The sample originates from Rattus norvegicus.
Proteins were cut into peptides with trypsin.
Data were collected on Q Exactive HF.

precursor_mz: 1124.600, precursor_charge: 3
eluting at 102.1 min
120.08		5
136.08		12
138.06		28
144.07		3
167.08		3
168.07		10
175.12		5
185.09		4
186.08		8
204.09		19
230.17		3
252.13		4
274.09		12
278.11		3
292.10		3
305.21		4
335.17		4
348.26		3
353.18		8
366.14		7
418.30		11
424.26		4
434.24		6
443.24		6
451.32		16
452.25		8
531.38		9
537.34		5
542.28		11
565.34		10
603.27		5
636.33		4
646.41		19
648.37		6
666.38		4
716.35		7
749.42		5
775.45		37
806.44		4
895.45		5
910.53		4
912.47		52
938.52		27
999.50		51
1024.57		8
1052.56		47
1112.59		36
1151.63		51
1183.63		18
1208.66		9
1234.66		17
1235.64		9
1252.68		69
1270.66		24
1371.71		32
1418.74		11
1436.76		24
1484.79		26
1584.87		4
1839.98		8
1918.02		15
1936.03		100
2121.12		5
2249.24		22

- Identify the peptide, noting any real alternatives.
  1. [+304.2071]-LLDEYNVTPSPPGTVLTSALSPVLC[+57.0215]GPNR: 0.99

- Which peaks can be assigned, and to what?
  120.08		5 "?"
136.08		12 "Imm-Y"
138.06		28 "?"
144.07		3 "?"
167.08		3 "int(PS-H2O)"
168.07		10 "?"
175.12		5 "y1"
185.09		4 "int(PS)"
186.08		8 "?"
204.09		19 "?"
230.17		3 "?"
252.13		4 "int(PPG)"
274.09		12 "?"
278.11		3 "int(YN)"
292.10		3 "?"
305.21		4 "intact tag"
335.17		4 "?"
348.26		3 "?"
353.18		8 "int(PPGT)"
366.14		7 "?"
418.30		11 "b1"
424.26		4 "?"
434.24		6 "?"
443.24		6 "y4"
451.32		16 "?"
452.25		8 "int(PPGTV)"
531.38		9 "b2"
537.34		5 "?"
542.28		11 "?"
565.34		10 "int(PPGTVL)"
603.27		5 "y5"
636.33		4 "?"
646.41		19 "b3"
648.37		6 "?"
666.38		4 "?"
716.35		7 "y6"
749.42		5 "?"
775.45		37 "b4"
806.44		4 "?"
895.45		5 "y8-NH3"
910.53		4 "a5"
912.47		52 "y8"
938.52		27 "b5"
999.50		51 "y9"
1024.57		8 "a6"
1052.56		47 "b6"
1112.59		36 "y10"
1151.63		51 "b7"
1183.63		18 "y11"
1208.66		9 "?"
1234.66		17 "b8-H2O"
1235.64		9 "b8-NH3"
1252.68		69 "b8"
1270.66		24 "y12"
1371.71		32 "y13"
1418.74		11 "b10-H2O"
1436.76		24 "b10"
1484.79		26 "y14"
1584.87		4 "?"
1839.98		8 "?"
1918.02		15 "y19-H2O"
1936.03		100 "y19"
2121.12		5 "?"
2249.24		22 "?"

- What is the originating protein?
  Neurogenic locus notch homolog protein 2 (Notch2, Q9QW30), residues 2061 to 2089.